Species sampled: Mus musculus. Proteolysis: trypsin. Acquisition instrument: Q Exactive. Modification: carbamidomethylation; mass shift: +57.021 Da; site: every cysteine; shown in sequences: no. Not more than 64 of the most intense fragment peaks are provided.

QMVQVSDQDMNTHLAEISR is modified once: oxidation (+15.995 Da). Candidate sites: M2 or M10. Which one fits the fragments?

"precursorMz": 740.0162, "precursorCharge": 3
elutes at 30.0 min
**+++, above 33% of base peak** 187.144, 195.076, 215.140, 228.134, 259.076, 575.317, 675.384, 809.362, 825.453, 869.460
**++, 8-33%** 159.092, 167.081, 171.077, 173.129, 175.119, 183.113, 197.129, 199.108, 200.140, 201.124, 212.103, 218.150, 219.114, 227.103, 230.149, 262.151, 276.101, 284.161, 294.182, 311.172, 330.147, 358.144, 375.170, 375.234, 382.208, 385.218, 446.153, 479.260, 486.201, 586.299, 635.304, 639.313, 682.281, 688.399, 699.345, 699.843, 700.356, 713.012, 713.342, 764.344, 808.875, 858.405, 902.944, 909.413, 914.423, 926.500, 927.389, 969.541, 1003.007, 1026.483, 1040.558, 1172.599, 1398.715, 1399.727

It is on M2, making the peptide QM[Oxidation]VQVSDQDMNTHLAEISR. For b2 at 276.101, b3 at 375.170 and y14++ at 808.875, M2 gives a match and placement on M10 gives none.

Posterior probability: 0.99
Peak labels: y1 175.119, b2-CH4SO 212.103, b2-NH3 259.076, y2 262.151, b2 276.101, b3-CH4SO 311.172, b3-NH3 358.144, b3 375.170, y3 375.234, internal SDQD 446.153, b4-NH3 486.201, y5 575.317, y10++ 586.299, y11-NH3++ 635.304, y6 688.399, y14++ 808.875, y7 825.453, y15++ 858.405, y8 926.500, y9 1040.558
Likely interfering peptide: LTSTATKDPEGFVGHPVNAFK (3+), giving b2 215.140, y2 294.182, y4 479.260, y6 675.384, y8 869.460, y13 1398.715